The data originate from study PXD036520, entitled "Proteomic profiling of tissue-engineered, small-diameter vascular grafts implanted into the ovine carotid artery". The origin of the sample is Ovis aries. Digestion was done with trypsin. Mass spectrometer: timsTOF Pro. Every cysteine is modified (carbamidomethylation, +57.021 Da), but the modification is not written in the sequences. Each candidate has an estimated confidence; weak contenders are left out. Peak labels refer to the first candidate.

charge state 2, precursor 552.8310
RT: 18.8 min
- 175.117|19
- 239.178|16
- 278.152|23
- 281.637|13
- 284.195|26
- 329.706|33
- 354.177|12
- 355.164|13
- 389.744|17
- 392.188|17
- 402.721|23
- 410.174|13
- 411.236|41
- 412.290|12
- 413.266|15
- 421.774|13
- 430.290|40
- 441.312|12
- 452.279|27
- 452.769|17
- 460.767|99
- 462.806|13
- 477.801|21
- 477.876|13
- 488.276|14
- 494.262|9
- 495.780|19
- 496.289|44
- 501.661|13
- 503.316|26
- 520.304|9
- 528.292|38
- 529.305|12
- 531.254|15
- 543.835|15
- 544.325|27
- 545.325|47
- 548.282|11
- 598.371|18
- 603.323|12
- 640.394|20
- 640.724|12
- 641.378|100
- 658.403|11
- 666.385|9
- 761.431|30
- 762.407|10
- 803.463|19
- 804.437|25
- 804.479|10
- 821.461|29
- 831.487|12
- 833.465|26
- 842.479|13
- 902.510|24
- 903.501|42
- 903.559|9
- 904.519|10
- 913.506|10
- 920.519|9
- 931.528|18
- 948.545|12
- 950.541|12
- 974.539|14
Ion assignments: 175.117: y1, 430.290: y3, 545.325: y4, 658.403: y5, 329.706: y5 2+, 821.461: y6, 411.236: y6 2+, 920.519: y7, 460.767: y7 2+, 496.289: y8 2+, 284.195: b3, 831.487: b7, 413.266: y3-NH3, 528.292: y4-NH3, 640.394: y5-H2O, 641.378: y5-NH3, 803.463: y6-H2O, 804.437: y6-NH3, 402.721: y6-NH3 2+, 902.510: y7-H2O, 903.501: y7-NH3, 974.539: y8-NH3, 913.506: b8-NH3, 544.325: precursor-NH3 2+, 548.282: internal-YIDR
Hits:
#1 LAVYIDRVR | confident
Mods: none
Formula: C50H85N15O13
Share of listed intensity explained: 57%